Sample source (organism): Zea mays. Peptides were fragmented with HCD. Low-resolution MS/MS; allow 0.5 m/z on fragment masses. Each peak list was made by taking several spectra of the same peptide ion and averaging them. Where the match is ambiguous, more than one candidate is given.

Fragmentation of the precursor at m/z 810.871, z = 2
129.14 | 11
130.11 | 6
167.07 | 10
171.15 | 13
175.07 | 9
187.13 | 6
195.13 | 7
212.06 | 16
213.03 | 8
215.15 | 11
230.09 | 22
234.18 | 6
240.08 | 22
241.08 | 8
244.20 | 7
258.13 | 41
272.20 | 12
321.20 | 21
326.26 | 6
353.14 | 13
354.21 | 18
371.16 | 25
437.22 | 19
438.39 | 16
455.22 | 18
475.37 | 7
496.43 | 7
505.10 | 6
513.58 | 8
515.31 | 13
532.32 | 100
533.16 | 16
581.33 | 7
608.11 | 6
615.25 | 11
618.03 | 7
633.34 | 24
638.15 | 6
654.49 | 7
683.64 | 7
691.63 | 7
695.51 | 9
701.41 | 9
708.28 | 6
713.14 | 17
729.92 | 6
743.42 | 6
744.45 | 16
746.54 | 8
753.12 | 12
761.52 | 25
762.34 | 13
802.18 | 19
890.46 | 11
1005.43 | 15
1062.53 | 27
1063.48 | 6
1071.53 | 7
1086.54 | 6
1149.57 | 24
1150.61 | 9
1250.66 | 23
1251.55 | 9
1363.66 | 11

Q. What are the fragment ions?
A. {"y2 +SK": 234.18, "y3 +S": 321.20, "y5 +PN": 532.32, "y6 +T": 633.34, "y7 +Q": 761.52, "y8 +E": 890.46, "y9 +D": 1005.43, "y10 +G": 1062.53, "y11 +S": 1149.57, "y12 +T": 1250.66, "y13 +L": 1363.66, "b2 +QE": 258.13, "b3 +L": 371.16, "y1-H2O": 129.14, "y5-NH3": 515.31, "y6-H2O": 615.25, "y7-H2O": 743.42, "y7-NH3": 744.45, "b2-H2O": 240.08, "b3-H2O": 353.14, "b3-NH3": 354.21, "b4-NH3": 455.22, "b10-H2O": 1071.53, "a2": 230.09, "parent-H2O++": 802.18, "y5 isotope": 533.16, "y7 isotope": 762.34, "y10 isotope": 1063.48, "y11 isotope": 1150.61, "y12 isotope": 1251.55}

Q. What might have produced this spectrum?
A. QELTSGDEQTPNSSK (0.99)